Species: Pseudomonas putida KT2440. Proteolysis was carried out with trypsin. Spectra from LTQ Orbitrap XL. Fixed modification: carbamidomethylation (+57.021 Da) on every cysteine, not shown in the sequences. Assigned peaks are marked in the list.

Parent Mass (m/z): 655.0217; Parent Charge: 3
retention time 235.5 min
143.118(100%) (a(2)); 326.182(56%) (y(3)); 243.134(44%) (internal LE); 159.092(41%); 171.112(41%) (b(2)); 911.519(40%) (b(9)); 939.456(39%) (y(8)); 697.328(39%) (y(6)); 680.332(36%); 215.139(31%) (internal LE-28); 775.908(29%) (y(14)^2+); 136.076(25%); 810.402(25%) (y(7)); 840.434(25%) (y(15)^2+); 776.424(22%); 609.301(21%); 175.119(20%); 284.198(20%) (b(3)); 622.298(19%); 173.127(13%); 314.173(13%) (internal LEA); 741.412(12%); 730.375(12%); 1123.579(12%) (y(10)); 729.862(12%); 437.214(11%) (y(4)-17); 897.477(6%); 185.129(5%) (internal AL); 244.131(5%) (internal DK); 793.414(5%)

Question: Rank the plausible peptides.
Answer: GLLEALDKAIELDQQHIG, confident

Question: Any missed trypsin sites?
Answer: The number of missed sites is 1: after K8.

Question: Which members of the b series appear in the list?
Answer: b2, b3 and b9.

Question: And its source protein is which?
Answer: Enoyl-CoA hydratase/isomerase family protein (PP_1845, Q88LT2), residues 212 to 229.